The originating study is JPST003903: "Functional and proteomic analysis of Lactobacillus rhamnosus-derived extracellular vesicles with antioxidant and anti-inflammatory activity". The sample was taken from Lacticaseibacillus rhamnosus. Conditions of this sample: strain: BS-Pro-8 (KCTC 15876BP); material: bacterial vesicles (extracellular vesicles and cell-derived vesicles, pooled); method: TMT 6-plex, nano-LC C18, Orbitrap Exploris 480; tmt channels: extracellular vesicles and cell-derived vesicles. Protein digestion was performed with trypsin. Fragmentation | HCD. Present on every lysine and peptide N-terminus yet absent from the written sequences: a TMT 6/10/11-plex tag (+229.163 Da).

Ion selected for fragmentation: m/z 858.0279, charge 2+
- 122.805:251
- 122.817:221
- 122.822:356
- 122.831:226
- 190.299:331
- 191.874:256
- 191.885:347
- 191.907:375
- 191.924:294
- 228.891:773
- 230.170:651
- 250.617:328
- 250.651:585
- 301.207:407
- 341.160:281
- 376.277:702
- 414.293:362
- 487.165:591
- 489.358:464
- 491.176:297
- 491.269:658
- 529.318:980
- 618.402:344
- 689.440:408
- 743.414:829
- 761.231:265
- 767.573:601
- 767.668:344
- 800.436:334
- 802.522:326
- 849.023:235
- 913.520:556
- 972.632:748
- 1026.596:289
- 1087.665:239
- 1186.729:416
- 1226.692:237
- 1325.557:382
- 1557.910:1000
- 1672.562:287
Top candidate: ALDVDGIIAQ[Deamidated]LK
Certainty: 99%
Chemical formula: C72[13C]8H137N15[15N]2O23
Mass error: +7.6 ppm
Cleavages seen: 11 of 11
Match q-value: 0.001
Species: Lacticaseibacillus rhamnosus
Measured neutral mass: 1714.041 Da
Order not shown by the fragments: none
Peak assignments:
230.170 → intact tag
301.207 → b1
376.277 → y1
414.293 → b2
489.358 → y2
529.318 → b3
618.402 → y3
689.440 → y4
743.414 → b5
800.436 → b6
802.522 → y5
849.023 → prec-H2O 2+
913.520 → b7
972.632 → y7
1026.596 → b8
1087.665 → y8
1186.729 → y9
1226.692 → b10